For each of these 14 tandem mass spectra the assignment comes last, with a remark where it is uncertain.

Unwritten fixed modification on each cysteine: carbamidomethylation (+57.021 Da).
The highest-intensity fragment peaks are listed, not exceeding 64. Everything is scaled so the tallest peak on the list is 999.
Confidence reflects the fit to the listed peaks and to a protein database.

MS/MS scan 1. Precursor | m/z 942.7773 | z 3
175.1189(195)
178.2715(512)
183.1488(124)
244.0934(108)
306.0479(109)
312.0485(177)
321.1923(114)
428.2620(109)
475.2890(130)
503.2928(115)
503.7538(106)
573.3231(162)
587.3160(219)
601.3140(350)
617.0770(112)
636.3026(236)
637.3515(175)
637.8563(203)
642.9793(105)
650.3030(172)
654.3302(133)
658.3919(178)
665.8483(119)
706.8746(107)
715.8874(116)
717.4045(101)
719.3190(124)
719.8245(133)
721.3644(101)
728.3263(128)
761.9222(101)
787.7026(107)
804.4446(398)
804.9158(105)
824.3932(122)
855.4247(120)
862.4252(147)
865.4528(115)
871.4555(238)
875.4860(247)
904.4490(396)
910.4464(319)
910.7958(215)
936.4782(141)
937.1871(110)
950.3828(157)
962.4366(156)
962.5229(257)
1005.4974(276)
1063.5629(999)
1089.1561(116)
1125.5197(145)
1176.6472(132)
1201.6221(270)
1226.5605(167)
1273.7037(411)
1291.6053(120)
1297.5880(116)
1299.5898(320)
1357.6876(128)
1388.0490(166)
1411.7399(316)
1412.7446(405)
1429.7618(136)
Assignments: {"1063.56": "y11", "1273.70": "y13", "804.44": "y8", "601.31": "b11-H3PO4 2+", "1299.59": "b11", "1005.50": "b9-H3PO4", "1201.62": "b11-H3PO4", "962.52": "y10", "875.49": "y9", "637.86": "y13 2+ isotope", "658.39": "b6", "637.35": "y13 2+", "650.30": "b11 2+", "862.43": "y17 2+", "936.48": "b8", "1429.76": "y15-H3PO4", "1176.65": "y12", "475.29": "y5", "728.33": "b13-H3PO4 2+", "1291.61": "b25-H3PO4 2+", "1297.59": "y24-NH3 2+", "717.40": "y7"}
ID: KSSLNKYDS[Phospho]PVSS[Phospho]PITSASELGSIAK
Probability: 0.90
Next best: KSSLNKYDS[Phospho]PVS[Phospho]SPITSASELGSIAK 0.10
Mass error: -1.3 ppm; Observed mass: 2825.310 Da; Residues whose order the peaks leave open: K1-K6, Y7-D8, P10-V11, S12-S13, E20-L21, G22-K26

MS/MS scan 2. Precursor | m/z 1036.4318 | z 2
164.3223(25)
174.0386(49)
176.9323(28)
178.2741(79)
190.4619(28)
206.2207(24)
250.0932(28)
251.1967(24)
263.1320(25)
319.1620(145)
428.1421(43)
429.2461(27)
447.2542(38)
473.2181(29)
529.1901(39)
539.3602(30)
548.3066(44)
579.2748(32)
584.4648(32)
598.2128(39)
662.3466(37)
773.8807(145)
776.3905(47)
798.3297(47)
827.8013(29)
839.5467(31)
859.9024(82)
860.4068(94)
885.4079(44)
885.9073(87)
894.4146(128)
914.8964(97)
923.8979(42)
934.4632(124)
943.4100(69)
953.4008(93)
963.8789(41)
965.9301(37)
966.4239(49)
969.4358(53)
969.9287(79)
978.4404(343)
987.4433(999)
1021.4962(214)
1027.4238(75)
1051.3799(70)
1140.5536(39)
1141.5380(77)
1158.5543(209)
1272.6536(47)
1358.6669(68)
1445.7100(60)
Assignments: {"987.44": "p-H3PO4 2+", "1021.50": "y10", "1158.55": "y11", "319.16": "y3", "773.88": "y15 2+", "894.41": "y18-H3PO4 2+", "934.46": "y9", "860.41": "y17 2+ isotope", "953.40": "b10-H3PO4", "859.90": "y17 2+", "1141.54": "y11-NH3", "1027.42": "p-H2O 2+", "1051.38": "b10", "943.41": "y18 2+", "1358.67": "y13", "1445.71": "y14", "776.39": "y7", "548.31": "y5", "428.14": "b5-H3PO4", "1140.55": "y11-H2O", "529.19": "b6-H3PO4", "447.25": "y4", "662.35": "y6", "429.25": "y4-H2O"}
ID: ADS[Phospho]GDTSSIHSSANNTKGDK
Probability: 0.98
Mass error: -0.0 ppm; Observed mass: 2070.849 Da; Residues whose order the peaks leave open: A1-D2, G4-D5, S8-I9, S12-A13, G18-K20

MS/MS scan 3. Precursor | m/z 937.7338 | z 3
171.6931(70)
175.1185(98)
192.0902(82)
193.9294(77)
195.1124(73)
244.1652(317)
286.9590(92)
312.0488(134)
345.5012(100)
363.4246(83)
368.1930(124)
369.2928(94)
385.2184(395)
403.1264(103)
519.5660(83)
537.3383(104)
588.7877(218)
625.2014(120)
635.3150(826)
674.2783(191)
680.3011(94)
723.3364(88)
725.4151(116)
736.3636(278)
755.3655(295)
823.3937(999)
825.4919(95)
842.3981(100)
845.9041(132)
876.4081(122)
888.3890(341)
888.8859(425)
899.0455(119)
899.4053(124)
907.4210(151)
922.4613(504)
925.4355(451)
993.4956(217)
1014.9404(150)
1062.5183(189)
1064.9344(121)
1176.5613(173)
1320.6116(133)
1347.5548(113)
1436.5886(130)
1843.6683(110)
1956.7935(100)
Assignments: none
ID: unassigned
Observed mass: 2810.180 Da

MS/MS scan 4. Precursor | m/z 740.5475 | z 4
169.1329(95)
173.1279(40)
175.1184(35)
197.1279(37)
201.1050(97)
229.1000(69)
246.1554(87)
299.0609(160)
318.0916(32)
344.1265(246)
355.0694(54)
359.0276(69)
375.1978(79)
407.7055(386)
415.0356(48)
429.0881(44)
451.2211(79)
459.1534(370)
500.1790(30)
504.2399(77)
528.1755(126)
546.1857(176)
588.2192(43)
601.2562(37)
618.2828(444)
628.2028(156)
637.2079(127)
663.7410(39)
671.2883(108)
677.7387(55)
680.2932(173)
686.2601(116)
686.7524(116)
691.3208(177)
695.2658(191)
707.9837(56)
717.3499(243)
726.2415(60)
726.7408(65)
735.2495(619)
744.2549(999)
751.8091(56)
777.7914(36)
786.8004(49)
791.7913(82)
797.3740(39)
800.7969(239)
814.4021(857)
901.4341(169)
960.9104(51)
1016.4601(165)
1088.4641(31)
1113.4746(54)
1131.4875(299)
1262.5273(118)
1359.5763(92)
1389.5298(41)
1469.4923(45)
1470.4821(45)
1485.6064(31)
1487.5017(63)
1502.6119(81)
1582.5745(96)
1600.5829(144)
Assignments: {"744.25": "b13 2+", "814.40": "y7", "735.25": "b13-H2O 2+", "618.28": "y5", "407.71": "y7 2+", "459.15": "int PMDD", "1131.49": "y10", "344.13": "int PMD", "717.35": "y6", "800.80": "b14 2+", "695.27": "b13-H3PO4 2+", "546.19": "int PMDDS", "680.29": "y12 2+", "901.43": "y8", "1016.46": "y9", "628.20": "b11-H2O 2+", "1600.58": "b14", "637.21": "b11 2+", "1262.53": "y11", "671.29": "y12-H2O 2+", "201.11": "int PM-CO", "1582.57": "b14-H2O", "169.13": "int PV-CO", "1359.58": "y12", "246.16": "y2", "791.79": "b14-H2O 2+", "1502.61": "b14-H3PO4", "375.20": "y3", "451.22": "y8 2+", "504.24": "y4", "229.10": "int PM", "1487.50": "b13", "751.81": "b14-H3PO4 2+", "677.74": "b12-H2O 2+", "1113.47": "y10-H2O", "1470.48": "b13-NH3", "1469.49": "b13-H2O", "588.22": "b11-H3PO4 2+", "1389.53": "b13-H3PO4", "797.37": "y7-NH3", "601.26": "y5-NH3", "197.13": "int PV", "175.12": "y1", "318.09": "int DDS"}
ID: ES[Phospho]VHNHSDGDDVDIPMDDSPVNEEAR
Probability: 0.50
Next best: ESVHNHS[Phospho]DGDDVDIPMDDSPVNEEAR 0.45
Observed mass: 2958.161 Da

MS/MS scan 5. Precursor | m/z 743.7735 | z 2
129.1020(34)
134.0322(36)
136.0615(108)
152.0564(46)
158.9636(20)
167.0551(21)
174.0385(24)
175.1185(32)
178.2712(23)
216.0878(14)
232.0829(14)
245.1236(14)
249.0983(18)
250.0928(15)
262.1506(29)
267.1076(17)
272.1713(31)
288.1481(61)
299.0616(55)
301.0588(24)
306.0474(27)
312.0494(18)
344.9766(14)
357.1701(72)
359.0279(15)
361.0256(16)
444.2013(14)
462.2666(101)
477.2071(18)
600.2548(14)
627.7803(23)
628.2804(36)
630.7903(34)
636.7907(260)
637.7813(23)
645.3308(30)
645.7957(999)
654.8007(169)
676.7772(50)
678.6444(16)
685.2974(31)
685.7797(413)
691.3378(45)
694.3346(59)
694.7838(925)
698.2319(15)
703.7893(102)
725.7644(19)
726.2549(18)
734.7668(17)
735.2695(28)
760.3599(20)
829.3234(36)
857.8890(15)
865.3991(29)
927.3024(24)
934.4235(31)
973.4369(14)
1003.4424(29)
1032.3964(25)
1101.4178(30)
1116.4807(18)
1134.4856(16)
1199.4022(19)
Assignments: {"694.78": "p-H3PO4 2+", "462.27": "y4", "357.17": "b3-H3PO4", "288.15": "b2", "691.34": "y7", "175.12": "y1", "934.42": "y10-H3PO4", "1101.42": "y11-H3PO4", "262.15": "y2", "735.27": "p-H2O 2+ isotope", "1032.40": "y10", "927.30": "b9-H3PO4", "760.36": "y8-H3PO4", "1199.40": "y11", "734.77": "p-H2O 2+", "698.23": "b6-H3PO4", "245.12": "y2-NH3", "444.20": "b4-H3PO4"}
ID: RMS[Phospho]SSS[Phospho]GGDSISR
Probability: 0.70
Next best: RMS[Phospho]SS[Phospho]SGGDSISR 0.15; RMS[Phospho]S[Phospho]SSGGDSISR 0.10
Observed mass: 1485.532 Da

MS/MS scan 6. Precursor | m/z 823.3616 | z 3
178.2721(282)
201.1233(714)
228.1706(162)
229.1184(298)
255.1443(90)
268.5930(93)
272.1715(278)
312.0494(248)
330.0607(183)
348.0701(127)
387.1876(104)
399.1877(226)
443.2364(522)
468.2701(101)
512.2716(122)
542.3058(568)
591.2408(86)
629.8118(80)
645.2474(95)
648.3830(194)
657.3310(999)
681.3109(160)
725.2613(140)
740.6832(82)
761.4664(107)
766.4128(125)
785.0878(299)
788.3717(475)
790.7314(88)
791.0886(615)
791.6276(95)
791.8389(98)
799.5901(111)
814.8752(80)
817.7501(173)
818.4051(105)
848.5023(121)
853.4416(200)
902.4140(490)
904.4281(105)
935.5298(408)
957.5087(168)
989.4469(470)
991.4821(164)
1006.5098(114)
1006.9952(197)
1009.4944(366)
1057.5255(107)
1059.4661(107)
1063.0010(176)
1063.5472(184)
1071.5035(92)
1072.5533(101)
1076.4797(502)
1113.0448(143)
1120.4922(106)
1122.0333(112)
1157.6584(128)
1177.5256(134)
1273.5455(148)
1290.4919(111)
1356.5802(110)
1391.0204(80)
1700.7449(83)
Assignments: {"657.33": "y6", "201.12": "a2", "542.31": "y5", "443.24": "y4", "1076.48": "y10", "902.41": "y8", "788.37": "y7", "989.45": "y9", "1009.49": "b10-H3PO4", "229.12": "b2", "272.17": "y2", "399.19": "b4-H2O", "853.44": "b8", "681.31": "y13 2+", "1273.55": "b12-H2O", "1177.53": "y11", "766.41": "b7", "512.27": "b5-H2O", "1120.49": "y21 2+", "1071.50": "y21-H3PO4 2+", "255.14": "y2-NH3"}
ID: DLSTLVHSSS[Phospho]PSTSSNMDVGNPR
Probability: 0.70
Next best: DLSTLVHSS[Phospho]SPSTSSNMDVGNPR 0.25
Observed mass: 2467.063 Da

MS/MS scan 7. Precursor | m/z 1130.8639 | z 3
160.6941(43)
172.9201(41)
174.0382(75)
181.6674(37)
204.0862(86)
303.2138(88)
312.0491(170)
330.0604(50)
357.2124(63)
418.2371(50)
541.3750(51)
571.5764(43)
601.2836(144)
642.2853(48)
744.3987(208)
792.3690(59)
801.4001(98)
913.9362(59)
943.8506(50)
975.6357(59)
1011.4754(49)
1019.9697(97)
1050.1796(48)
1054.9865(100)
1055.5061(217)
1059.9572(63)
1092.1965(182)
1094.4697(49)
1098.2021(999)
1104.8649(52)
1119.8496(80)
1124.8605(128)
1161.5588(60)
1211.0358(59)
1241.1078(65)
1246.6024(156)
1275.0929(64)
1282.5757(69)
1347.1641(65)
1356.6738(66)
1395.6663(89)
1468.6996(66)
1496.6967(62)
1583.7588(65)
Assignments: none
ID: not identified
Observed mass: 3389.570 Da

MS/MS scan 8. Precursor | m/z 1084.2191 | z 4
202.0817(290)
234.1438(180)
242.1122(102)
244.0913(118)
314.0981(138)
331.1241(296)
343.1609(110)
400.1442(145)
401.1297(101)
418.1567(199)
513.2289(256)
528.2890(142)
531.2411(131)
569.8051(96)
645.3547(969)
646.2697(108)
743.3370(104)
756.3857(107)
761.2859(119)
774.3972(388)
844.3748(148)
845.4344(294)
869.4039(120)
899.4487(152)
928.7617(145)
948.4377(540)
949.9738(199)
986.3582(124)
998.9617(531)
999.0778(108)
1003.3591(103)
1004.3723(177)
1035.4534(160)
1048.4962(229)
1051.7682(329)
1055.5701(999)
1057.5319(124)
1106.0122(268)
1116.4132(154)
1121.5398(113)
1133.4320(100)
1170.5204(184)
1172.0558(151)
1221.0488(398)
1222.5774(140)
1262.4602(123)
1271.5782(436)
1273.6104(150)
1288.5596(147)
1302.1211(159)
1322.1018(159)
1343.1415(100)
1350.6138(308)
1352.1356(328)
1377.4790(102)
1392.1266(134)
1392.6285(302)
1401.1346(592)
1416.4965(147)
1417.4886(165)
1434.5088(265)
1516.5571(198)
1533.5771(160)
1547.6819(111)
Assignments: {"1055.57": "y10", "645.35": "y6", "1401.13": "y26 2+", "948.44": "y17 2+", "998.96": "y18 2+", "1271.58": "y23 2+", "1221.05": "y22 2+", "774.40": "y7", "1352.14": "y26-H3PO4 2+", "1350.61": "y25 2+", "1392.63": "y26-NH3 2+", "331.12": "b3", "845.43": "y8", "202.08": "b2", "1106.01": "y20 2+", "1434.51": "b13", "513.23": "b5-H2O", "1048.50": "y19 2+", "949.97": "y18-H3PO4 2+", "418.16": "b4", "1516.56": "b14-NH3", "1170.52": "y21 2+", "234.14": "y2", "1004.37": "b9", "1417.49": "b13-NH3", "1533.58": "b14", "1322.10": "y24 2+", "899.45": "y17-H3PO4 2+", "1172.06": "y22-H3PO4 2+", "1416.50": "b13-H2O", "400.14": "b4-H2O", "528.29": "y10 2+", "314.10": "b3-NH3", "1392.13": "y26-H2O 2+", "531.24": "b5", "986.36": "b9-H2O", "1262.46": "b11", "869.40": "y15 2+", "761.29": "b7", "244.09": "int NE", "1121.54": "y21-H3PO4 2+", "646.27": "b6", "756.39": "y7-H2O", "1377.48": "b12", "401.13": "b4-NH3", "569.81": "y11-H3PO4 2+"}
ID: SNESLDDNEEEDGVTGTTTEDVTGTSREET[Phospho]PLAEPTNVSK
Probability: 0.85
Next best: SNESLDDNEEEDGVTGTTTEDVTGTS[Phospho]REETPLAEPTNVSK 0.10
Mass error: +1.6 ppm; Observed mass: 4332.847 Da; Residues whose order the peaks leave open: S1-N2, N8-E9, G24-T25, S26-T30, P31-L32, P35-V38, S39-K40

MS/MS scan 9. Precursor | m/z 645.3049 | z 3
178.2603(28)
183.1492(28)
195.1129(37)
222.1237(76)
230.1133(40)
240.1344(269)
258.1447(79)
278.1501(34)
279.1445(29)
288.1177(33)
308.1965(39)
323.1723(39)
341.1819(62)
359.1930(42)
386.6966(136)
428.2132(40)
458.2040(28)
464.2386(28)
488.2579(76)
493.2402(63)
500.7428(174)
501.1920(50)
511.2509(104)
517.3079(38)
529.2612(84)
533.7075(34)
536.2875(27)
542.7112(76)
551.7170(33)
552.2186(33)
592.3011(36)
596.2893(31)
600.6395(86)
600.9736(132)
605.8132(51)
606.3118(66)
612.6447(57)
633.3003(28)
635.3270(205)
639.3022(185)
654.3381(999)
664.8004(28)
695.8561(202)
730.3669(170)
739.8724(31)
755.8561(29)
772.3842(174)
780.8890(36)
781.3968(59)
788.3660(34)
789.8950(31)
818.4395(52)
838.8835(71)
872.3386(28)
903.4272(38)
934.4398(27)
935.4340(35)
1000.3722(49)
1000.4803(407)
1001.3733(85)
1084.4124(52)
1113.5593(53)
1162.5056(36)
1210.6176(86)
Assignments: {"654.34": "y11 2+", "1000.48": "y8", "240.13": "b2-H2O", "635.33": "y5", "695.86": "y12-H3PO4 2+", "639.30": "p-H2O 3+", "772.38": "y6", "500.74": "y8 2+", "386.70": "y6 2+", "1210.62": "y10", "529.26": "b5-H3PO4", "258.14": "b2", "488.26": "y4", "838.88": "y14 2+", "606.31": "y10 2+ isotope", "341.18": "b3-H2O", "612.64": "p-H3PO4 3+", "1113.56": "y9", "605.81": "y10 2+", "359.19": "b3", "428.21": "b4-H2O", "308.20": "int PPL", "903.43": "y7", "195.11": "int PP", "788.37": "y13 2+", "789.90": "y14-H3PO4 2+", "536.29": "int PPLPM"}
ID: EKTST[Phospho]PPLPMHFNAQR
Probability: 0.90
Next best: EKTS[Phospho]TPPLPMHFNAQR 0.05
Mass error: +0.6 ppm; Observed mass: 1932.893 Da; Residues whose order the peaks leave open: E1-K2, S4-T5, N13-R16

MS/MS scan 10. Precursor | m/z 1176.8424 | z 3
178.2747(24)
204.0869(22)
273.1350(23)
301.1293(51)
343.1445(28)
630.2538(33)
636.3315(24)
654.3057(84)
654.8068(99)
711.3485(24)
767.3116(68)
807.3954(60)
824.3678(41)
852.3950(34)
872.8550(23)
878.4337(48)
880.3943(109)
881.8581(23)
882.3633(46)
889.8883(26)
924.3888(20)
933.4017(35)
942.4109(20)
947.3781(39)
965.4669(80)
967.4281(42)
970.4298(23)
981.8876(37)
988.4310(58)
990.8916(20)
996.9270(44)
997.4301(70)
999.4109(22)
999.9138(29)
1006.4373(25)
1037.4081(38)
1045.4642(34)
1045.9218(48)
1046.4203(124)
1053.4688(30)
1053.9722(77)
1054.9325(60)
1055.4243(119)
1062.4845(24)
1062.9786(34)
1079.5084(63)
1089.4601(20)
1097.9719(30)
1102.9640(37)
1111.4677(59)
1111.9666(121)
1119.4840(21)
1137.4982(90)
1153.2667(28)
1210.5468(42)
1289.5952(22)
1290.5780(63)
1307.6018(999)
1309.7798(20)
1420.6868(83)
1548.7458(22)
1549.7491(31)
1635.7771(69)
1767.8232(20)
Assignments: {"1307.60": "y13", "1046.42": "b18-NH3 2+", "1111.97": "b19 2+ isotope", "1055.42": "b18 2+ isotope", "880.39": "b7", "654.81": "y13 2+ isotope", "1137.50": "b10-H3PO4", "654.31": "y13 2+", "1420.69": "y14", "965.47": "y10", "1635.78": "y16", "767.31": "b6", "1290.58": "y13-NH3", "1079.51": "y11", "807.40": "y8", "1054.93": "b18 2+", "1111.47": "b19 2+", "301.13": "b2", "878.43": "y9", "1045.92": "b18-H2O 2+", "882.36": "b15 2+ isotope", "967.43": "b8", "1210.55": "y12", "947.38": "b16 2+", "981.89": "b17-H2O 2+", "852.40": "a7", "630.25": "b5", "1549.75": "y15 isotope", "343.14": "int PMN", "636.33": "y6", "1062.48": "y11-NH3", "872.86": "b15-H2O 2+", "273.14": "a2", "881.86": "b15 2+", "1548.75": "y15", "1289.60": "y13-H2O", "990.89": "b17 2+"}
ID: HYEEAHISTS[Phospho]PNTTNMSQIPMNSAGNTSSSVR
Probability: 0.75
Next best: HYEEAHIST[Phospho]SPNTTNMSQIPMNSAGNTSSSVR 0.10; HYEEAHISTSPNT[Phospho]TNMSQIPMNSAGNTSSSVR 0.05; HYEEAHISTSPNTT[Phospho]NMSQIPMNSAGNTSSSVR 0.05
Observed mass: 3527.505 Da

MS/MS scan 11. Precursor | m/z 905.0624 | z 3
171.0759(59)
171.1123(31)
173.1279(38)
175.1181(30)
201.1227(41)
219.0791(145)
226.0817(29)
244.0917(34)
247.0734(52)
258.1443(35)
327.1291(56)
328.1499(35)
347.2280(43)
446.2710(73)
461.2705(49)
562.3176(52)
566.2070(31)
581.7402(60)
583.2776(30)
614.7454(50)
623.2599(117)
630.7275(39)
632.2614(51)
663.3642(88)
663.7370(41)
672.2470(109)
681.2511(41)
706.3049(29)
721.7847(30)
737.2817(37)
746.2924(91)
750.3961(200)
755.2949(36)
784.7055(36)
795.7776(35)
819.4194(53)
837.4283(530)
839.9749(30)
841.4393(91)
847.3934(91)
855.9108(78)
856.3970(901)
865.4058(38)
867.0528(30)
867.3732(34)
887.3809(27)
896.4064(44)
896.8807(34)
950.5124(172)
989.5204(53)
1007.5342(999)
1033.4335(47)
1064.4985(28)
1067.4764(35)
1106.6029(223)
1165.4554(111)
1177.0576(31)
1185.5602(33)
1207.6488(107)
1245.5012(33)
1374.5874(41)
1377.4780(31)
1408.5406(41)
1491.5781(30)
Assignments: {"1007.53": "y10", "837.43": "y8", "1106.60": "y11", "750.40": "y7", "950.51": "y9", "219.08": "a2", "1165.46": "b10-H3PO4", "1207.65": "y12", "663.36": "y6", "989.52": "y10-H2O", "819.42": "y8-H2O", "562.32": "y5", "247.07": "b2", "461.27": "y4", "347.23": "y3", "1408.54": "b12-H3PO4", "201.12": "int TV", "173.13": "int TV-CO", "737.28": "int PTES[Phospho]NK", "755.29": "b13-H3PO4 2+", "258.14": "int TVG", "795.78": "b13-NH3 2+", "328.15": "int PTE", "244.09": "int NE", "171.11": "int GL", "1377.48": "b11", "226.08": "int NE-H2O"}
ID: DMPTES[Phospho]NKS[Phospho]INETVGLSSTTNTVK
Probability: 0.40
Next best: DMPT[Phospho]ESNKS[Phospho]INETVGLSSTTNTVK 0.30; DMPT[Phospho]ES[Phospho]NKSINETVGLSSTTNTVK 0.25
Observed mass: 2712.165 Da

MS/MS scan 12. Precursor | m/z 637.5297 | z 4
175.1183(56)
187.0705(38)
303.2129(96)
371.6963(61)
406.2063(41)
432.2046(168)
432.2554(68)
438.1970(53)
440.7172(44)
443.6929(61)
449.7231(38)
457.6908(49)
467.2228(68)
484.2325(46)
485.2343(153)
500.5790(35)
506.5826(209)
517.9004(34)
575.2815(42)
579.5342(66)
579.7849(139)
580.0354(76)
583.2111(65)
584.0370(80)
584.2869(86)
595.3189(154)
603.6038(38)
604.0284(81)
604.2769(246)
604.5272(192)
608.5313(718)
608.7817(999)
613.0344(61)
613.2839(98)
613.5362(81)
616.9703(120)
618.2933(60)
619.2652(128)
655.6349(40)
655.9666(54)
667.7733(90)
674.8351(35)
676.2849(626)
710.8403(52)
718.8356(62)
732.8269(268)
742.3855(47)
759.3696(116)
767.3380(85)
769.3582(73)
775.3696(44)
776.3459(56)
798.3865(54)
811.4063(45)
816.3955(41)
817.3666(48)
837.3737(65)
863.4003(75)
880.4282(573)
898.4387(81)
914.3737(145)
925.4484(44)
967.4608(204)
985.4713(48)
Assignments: {"676.28": "b12 2+", "732.83": "b13 2+", "595.32": "y4", "485.23": "b5-H3PO4", "914.37": "b8", "619.27": "b11 2+", "613.28": "p-H3PO4 4+ isotope", "303.21": "y2", "667.77": "b12-NH3 2+", "767.34": "b14-H2O 2+", "898.44": "y7-H3PO4", "613.54": "p-H3PO4 4+ 2nd isotope", "432.26": "y3", "583.21": "b5", "613.03": "p-H3PO4 4+", "371.70": "y5 2+", "776.35": "b14 2+", "175.12": "y1", "655.97": "y16 3+ isotope", "438.20": "int PPEN", "457.69": "b8 2+", "817.37": "y13 2+", "985.47": "y8-H3PO4", "742.39": "y5", "811.41": "y6-H3PO4", "406.21": "y6-H3PO4 2+", "816.40": "b8-H3PO4", "655.63": "y16 3+", "449.72": "y7-H3PO4 2+", "517.90": "b14 3+"}
ID: KGEST[Phospho]PPHPPENLSSS[Phospho]FYEKR
Probability: 0.55
Next best: KGES[Phospho]TPPHPPENLSSS[Phospho]FYEKR 0.35
Observed mass: 2546.090 Da

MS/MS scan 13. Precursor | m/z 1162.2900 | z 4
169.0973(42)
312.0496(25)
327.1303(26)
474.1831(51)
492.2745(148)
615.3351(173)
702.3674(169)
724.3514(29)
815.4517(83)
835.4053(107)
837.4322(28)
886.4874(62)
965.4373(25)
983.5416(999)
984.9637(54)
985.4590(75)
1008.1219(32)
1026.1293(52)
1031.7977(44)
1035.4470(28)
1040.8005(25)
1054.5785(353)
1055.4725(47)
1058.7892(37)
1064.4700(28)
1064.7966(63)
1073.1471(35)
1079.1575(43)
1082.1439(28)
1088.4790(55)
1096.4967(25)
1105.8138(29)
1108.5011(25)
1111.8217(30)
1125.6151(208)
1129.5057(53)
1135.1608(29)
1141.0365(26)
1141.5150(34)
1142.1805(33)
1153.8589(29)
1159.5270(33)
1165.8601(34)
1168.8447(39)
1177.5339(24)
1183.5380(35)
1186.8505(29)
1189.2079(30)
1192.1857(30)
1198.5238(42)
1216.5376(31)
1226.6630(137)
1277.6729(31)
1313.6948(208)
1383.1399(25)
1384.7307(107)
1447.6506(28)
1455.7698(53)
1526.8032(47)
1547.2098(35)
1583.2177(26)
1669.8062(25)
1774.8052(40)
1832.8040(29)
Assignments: none
ID: unidentified
Observed mass: 4645.131 Da

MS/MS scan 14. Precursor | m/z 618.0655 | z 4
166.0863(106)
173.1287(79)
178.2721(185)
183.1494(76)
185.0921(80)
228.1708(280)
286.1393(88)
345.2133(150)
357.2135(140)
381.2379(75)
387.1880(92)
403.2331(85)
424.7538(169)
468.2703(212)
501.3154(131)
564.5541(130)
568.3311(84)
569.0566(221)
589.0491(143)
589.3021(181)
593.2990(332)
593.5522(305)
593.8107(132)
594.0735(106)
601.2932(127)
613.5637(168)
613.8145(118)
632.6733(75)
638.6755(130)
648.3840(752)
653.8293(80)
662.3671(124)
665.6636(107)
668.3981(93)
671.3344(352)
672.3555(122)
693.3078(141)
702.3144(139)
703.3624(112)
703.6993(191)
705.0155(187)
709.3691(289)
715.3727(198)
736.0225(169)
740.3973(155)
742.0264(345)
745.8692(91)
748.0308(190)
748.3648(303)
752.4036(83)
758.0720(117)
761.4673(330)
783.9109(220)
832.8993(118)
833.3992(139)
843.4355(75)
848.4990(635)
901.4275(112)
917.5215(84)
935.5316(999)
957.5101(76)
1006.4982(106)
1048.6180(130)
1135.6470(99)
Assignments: {"935.53": "y8", "648.38": "y5", "848.50": "y7", "671.33": "y18 3+", "593.30": "y21 4+", "761.47": "y6", "593.55": "y21 4+ isotope", "748.36": "y20 3+ isotope", "228.17": "b2", "783.91": "y15-H3PO4 2+", "468.27": "y8 2+", "748.03": "y20 3+", "705.02": "y19 3+", "424.75": "y7 2+", "613.56": "p-H2O 4+", "740.40": "y14-H3PO4 2+", "345.21": "y3", "357.21": "b3", "702.31": "b13-H2O 2+", "833.40": "y15 2+ isotope", "593.81": "y21 4+ 2nd isotope", "501.32": "y4", "1048.62": "y9", "601.29": "y16 3+", "662.37": "y12 2+", "613.81": "p-NH3 4+", "832.90": "y15 2+", "901.43": "y16 2+", "1006.50": "y18 2+", "1135.65": "y10", "668.40": "b6", "745.87": "y13 2+", "403.23": "b7 2+", "568.33": "y10 2+", "917.52": "y8-H2O", "957.51": "y18-H3PO4 2+", "381.24": "y6 2+"}
ID: VKETPLHSSS[Phospho]STSLSSLFRPTK
Probability: 0.65
Next best: VKETPLHSSSS[Phospho]TSLSSLFRPTK 0.15; VKETPLHSS[Phospho]SSTSLSSLFRPTK 0.10
Observed mass: 2468.233 Da

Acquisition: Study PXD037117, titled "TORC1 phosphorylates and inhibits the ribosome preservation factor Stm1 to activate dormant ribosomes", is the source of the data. Species listed for the study: Saccharomyces cerevisiae and Homo sapiens. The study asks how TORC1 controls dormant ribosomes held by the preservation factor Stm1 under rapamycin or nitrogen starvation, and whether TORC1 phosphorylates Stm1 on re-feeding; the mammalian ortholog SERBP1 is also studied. MS/MS acquired on Orbitrap Fusion Lumos.